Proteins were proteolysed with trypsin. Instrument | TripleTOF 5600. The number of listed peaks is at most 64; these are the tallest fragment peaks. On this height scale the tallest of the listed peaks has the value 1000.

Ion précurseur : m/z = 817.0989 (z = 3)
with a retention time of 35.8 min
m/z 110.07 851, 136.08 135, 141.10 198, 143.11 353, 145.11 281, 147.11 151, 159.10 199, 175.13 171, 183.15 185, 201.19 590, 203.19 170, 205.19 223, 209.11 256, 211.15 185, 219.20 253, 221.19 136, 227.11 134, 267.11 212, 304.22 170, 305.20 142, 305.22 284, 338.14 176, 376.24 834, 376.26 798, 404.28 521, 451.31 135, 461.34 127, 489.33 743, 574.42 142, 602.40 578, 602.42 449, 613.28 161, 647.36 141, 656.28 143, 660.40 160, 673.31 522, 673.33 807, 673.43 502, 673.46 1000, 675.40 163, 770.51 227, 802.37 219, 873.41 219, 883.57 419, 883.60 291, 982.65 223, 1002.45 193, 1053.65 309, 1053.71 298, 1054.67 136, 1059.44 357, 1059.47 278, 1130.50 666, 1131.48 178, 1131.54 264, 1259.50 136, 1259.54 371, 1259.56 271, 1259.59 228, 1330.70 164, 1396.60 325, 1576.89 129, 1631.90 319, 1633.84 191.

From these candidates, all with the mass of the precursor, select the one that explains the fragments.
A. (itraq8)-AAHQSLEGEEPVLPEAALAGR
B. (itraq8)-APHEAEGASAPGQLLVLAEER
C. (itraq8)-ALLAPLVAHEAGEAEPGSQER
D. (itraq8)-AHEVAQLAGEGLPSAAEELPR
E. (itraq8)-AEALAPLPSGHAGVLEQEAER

Pick C, (itraq8)-ALLAPLVAHEAGEAEPGSQER. Matched b and y ion counts: 1 for A, 1 for B, 18 for C, 1 for D and 1 for E.

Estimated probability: 99%
Fragment matches: 673.46 is b4, 673.33 is y6, 376.26 is b1, 489.33 is b2, 1130.50 is y11, 602.42 is b3, 1396.60 is y13, 1053.71 is b8, 883.60 is b6, 1059.47 is y10, 1259.56 is y12, 770.51 is b5, 982.65 is b7, 802.37 is y7, 873.41 is y8, 1002.45 is y9, 660.40 is b10++, 574.42 is a3, 1576.89 is b13, 461.34 is a2